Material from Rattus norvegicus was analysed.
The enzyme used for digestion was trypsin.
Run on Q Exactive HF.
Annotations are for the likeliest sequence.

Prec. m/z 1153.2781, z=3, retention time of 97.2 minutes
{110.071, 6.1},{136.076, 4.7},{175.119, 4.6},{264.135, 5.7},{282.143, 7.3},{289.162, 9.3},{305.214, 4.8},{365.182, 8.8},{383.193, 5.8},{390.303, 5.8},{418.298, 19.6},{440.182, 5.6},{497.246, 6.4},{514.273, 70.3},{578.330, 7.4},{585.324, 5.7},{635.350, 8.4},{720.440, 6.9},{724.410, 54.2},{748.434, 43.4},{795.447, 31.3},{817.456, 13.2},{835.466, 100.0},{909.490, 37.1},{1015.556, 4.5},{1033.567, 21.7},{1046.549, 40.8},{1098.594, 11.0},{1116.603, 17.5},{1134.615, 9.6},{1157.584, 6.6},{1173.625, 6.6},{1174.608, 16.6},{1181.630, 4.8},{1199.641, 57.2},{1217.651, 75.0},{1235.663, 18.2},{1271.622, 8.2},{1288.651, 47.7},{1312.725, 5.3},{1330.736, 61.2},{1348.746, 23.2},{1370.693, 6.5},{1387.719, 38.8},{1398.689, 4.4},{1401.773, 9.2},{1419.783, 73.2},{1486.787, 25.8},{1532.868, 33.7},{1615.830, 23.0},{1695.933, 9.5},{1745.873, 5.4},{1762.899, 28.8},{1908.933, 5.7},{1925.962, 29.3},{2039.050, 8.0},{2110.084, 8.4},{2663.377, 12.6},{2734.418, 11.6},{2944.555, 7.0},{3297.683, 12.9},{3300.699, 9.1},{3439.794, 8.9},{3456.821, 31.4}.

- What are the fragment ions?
  175.119 [y(1)], 289.162 [y(3)], 514.273 [y(5)], 724.410 [y(7)], 795.447 [y(8)], 909.490 [y(9)], 1046.549 [y(10)], 1174.608 [y(11)], 1288.651 [y(12)], 1387.719 [y(13)], 1486.787 [y(14)], 1615.830 [y(15)], 1762.899 [y(16)], 1925.962 [y(17)], 2039.050 [y(18)], 2110.084 [y(19)], 418.298 [b(1)], 578.330 [b(2)], 635.350 [b(3)], 748.434 [b(4)], 835.466 [b(5)], 1033.567 [b(7)], 1134.615 [b(8)], 1235.663 [b(9)], 1348.746 [b(10)], 1419.783 [b(11)], 1532.868 [b(12)], 1695.933 [b(13)], 2663.377 [b(21)], 2734.418 [b(22)], 2944.555 [b(24)], 497.246 [y(5)-NH3], 1157.584 [y(11)-NH3], 1271.622 [y(12)-NH3], 1370.693 [y(13)-NH3], 1745.873 [y(16)-NH3], 1908.933 [y(17)-NH3], 817.456 [b(5)-H2O], 1015.556 [b(7)-H2O], 1116.603 [b(8)-H2O], 1217.651 [b(9)-H2O], 1330.736 [b(10)-H2O], 1401.773 [b(11)-H2O], 390.303 [a(1)], 720.440 [a(4)], 440.182 [internal YFE], 585.324 [internal PTTTLA], 110.071 [imm. H], 136.076 [imm. Y], 305.214 [tag ion]

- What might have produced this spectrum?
  #1 (tmtpro)-IC(cam)GLSPTTTLAIYFEVVNQHNAPIPQGGR	99%

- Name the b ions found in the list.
  b1, b2, b3, b4, b5, b7, b8, b9, b10, b11, b12, b13, b21, b22 and b24.